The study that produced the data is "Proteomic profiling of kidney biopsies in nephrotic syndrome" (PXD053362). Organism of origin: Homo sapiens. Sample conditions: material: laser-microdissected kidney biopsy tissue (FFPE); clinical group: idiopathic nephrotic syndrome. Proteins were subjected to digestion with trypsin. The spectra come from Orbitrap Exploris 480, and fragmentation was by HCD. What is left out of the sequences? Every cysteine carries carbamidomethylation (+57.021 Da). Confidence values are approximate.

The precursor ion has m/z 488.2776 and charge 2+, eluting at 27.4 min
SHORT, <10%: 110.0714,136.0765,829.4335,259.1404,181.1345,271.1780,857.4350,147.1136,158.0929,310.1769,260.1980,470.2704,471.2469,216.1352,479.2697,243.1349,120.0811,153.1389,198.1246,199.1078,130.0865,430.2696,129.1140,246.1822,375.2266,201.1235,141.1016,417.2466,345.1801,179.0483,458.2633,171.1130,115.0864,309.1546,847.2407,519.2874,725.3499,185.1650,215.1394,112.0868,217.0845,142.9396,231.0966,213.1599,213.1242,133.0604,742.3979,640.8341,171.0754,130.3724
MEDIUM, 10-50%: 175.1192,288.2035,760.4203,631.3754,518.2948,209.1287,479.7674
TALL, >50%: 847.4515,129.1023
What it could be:
1. KSELENKK 50%
2. KSSNAEVIK 10%
Measured neutral mass: 974.541 Da
Fragment annotation under the best match: 147.1136 [y1], 518.2948 [y4], 631.3754 [y5], 760.4203 [y6], 847.4515 [y7], 216.1352 [b2], 345.1801 [b3], 458.2633 [b4], 829.4335 [b7], 129.1023 [y1-H2O], 130.0865 [y1-NH3], 198.1246 [b2-H2O], 199.1078 [b2-NH3], 430.2696 [a4], 479.2697 [precursor-H2O 2+], 479.7674 [precursor-NH3 2+], 215.1394 [internal EL-CO], 217.0845 [internal SE], 243.1349 [internal EL]